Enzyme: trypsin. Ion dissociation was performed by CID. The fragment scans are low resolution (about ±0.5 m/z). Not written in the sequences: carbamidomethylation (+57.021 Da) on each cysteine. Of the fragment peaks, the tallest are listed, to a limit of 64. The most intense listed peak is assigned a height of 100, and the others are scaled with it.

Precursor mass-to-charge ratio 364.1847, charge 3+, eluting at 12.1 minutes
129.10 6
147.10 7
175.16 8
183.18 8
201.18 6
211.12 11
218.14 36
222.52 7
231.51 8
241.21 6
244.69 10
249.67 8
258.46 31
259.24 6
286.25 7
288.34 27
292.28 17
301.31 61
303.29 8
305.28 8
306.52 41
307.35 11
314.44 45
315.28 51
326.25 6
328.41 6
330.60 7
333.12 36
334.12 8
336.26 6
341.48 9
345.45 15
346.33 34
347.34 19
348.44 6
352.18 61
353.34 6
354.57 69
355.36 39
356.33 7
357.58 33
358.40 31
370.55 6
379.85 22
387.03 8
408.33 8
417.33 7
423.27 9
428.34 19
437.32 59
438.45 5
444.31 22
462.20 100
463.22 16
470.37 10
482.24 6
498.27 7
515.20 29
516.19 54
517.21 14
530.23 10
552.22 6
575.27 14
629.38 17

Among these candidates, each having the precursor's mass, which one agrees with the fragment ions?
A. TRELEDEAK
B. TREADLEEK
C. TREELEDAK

Choice C, TREELEDAK.

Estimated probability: 0.99
Labelled peaks:
y1-H2O: 129.10
y1: 147.10
y2: 218.14
y4++: 231.51
b2-NH3: 241.21
b4++: 258.46
y5++: 288.34
b5++: 315.28
y3: 333.12
b6++: 379.85
y7-H2O++: 408.33
y7++: 417.33
b7-H2O++: 428.34
b7++: 437.32
y4: 462.20
y4 M+1: 463.22
b4: 516.19
b4 M+1: 517.21
y5: 575.27
b5: 629.38